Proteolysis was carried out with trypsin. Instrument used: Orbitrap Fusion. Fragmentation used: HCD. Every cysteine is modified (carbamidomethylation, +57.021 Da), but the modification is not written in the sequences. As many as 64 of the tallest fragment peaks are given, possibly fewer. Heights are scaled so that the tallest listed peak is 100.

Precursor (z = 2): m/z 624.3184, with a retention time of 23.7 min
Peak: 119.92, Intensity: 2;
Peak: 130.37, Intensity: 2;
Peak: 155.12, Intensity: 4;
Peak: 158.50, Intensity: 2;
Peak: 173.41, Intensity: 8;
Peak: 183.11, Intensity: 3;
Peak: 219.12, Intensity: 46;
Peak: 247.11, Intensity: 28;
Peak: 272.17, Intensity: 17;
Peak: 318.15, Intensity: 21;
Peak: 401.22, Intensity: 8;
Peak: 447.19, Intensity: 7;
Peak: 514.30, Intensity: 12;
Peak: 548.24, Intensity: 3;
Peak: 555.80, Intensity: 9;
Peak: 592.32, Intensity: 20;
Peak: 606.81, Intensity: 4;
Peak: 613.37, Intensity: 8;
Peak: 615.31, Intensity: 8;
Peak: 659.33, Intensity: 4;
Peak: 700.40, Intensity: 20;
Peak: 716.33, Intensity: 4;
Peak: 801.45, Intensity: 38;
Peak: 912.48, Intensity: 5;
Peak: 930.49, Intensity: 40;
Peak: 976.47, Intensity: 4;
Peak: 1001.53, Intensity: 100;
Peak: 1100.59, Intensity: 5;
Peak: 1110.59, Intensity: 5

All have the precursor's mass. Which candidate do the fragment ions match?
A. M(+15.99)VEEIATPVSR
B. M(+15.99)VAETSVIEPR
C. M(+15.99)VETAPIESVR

Answer: B
Ion matches (b and y): 3 for A, 14 for B and 5 for C.

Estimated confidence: secure
Peak identities: 183.11 is b2-CH4SO | 219.12 is a2 | 247.11 is b2 | 272.17 is y2 | 318.15 is b3 | 401.22 is y3 | 447.19 is b4 | 514.30 is y4 | 548.24 is b5 | 592.32 is parent-CH4SO++ | 613.37 is y5 | 615.31 is parent-H2O++ | 700.40 is y6 | 716.33 is b7-H2O | 801.45 is y7 | 912.48 is y8-H2O | 930.49 is y8 | 976.47 is b9 | 1001.53 is y9 | 1100.59 is y10